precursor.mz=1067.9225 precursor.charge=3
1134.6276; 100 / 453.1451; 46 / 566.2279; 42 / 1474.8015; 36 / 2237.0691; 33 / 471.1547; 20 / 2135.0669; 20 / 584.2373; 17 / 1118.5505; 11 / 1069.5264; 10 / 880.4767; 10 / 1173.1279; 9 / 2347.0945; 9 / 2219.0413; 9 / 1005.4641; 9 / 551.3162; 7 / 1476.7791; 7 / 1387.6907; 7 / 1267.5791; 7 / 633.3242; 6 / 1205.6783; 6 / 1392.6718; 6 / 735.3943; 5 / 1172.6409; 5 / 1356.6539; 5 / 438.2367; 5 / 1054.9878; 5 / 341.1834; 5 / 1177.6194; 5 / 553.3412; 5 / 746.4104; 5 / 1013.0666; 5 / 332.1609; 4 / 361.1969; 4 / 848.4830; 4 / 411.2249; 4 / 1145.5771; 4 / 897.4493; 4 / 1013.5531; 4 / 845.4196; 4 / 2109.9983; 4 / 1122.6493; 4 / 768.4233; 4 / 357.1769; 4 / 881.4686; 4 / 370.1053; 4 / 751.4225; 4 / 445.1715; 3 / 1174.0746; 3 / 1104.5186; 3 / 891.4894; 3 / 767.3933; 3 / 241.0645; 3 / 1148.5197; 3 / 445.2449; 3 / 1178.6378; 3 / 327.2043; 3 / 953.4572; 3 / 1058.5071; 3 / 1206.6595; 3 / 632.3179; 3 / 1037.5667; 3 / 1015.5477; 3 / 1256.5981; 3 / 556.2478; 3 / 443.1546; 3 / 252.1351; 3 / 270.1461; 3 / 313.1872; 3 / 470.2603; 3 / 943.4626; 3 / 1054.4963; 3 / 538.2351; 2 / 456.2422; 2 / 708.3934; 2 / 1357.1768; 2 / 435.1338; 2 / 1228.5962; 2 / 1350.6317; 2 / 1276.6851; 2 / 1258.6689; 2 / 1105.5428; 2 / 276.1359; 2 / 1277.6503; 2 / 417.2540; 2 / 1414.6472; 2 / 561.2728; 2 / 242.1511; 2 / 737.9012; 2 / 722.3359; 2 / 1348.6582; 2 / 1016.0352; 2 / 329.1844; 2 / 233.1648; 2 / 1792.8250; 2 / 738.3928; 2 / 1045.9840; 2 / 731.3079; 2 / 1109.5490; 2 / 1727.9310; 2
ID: QVEIPALEPVTPPTAALPTAAPPTAGSAPPALR (0.90)
Formula: C145H237N37O44 | Theoretical neutral mass: 3200.7445 Da | Mass error: +0.4 ppm | Bonds covered: 12 of 32 | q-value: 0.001 | Source protein: Dihydrolipoamide acetyltransferase component of pyruvate dehydrogenase complex (pdhx, A0A8M2BI02) | Species: Danio rerio | Residues the ladder does not order: Q1-E3, P5-L7, P9-T11, P12-L17, P18-T19, P23-A25, G26-A28, P29-R33
Peak assignments: y12 at 1134.63, y16 at 1474.80, b8 at 880.48, int PPTAAL at 551.32, y13 at 1205.68, int PPTAA at 438.24, int PTAA at 341.18, y5 at 553.34, y22^2 at 1013.07, int EIPA at 411.22, y8 at 768.42, b3 at 357.18, b7 at 751.42, y11 at 1037.57, int PTA-H2O at 252.14, int PTA at 270.15, b4 at 470.26, y14 at 1276.69, y14-H2O at 1258.67, y16^2 at 737.90, a3 at 329.18, b17 at 1727.93

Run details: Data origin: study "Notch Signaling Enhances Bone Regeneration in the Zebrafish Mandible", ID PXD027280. The sample was taken from Danio rerio. The study asks how Notch signaling affects bone regeneration after mandibular injury in zebrafish, using pharmacological Notch inhibition and conditional transgenic Notch stimulation. Proteomics of the regenerating mandible tissue was used to examine how Notch shapes the metabolic landscape of the callus. Recorded for this sample: material: regenerating mandible tissue. The protease used was trypsin. Mass spectrometer: Q Exactive HF. These are deconvoluted peaks, so an ion of higher charge, the precursor included, can appear at its 1+ m/z.